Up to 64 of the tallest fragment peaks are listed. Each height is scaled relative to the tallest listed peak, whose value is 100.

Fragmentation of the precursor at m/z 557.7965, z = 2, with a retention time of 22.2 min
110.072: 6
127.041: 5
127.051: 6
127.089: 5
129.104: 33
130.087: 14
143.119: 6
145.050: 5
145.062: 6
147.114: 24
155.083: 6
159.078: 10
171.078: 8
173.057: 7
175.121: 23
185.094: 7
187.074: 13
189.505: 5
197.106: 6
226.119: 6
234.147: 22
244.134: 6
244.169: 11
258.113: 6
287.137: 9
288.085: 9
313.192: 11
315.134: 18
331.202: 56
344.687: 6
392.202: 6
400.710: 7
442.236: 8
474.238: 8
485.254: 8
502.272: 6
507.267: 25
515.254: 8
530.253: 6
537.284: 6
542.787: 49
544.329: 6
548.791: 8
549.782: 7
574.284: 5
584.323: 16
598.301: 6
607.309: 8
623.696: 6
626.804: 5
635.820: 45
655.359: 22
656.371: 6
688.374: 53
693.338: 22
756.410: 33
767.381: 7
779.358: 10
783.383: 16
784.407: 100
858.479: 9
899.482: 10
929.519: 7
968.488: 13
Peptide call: RDNVVAEPSK
P(correct): 99%
Not ruled out: none in contention
Chemical formula: C46H79N15O17
Theoretical neutral mass: 1113.5778 Da
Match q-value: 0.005
Residues whose order the peaks leave open: R1-V4
Annotation: 784.41 (b7), 331.20 (y3), 129.10 (y1-H2O), 756.41 (a7), 147.11 (y1), 655.36 (b6), 234.15 (y2), 584.32 (b5), 130.09 (y1-NH3), 968.49 (b9), 313.19 (y3-H2O), 442.24 (y4-H2O), 485.25 (b4), 548.79 (precursor-H2O²⁺), 767.38 (b7-NH3)

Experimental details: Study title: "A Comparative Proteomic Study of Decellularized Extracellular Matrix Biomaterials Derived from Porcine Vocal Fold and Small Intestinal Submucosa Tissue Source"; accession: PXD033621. This sample is of Sus scrofa origin. Sample conditions: material: small intestinal submucosa; treatment: decellularized (commercial). Digested with trypsin. The data come from Orbitrap Fusion.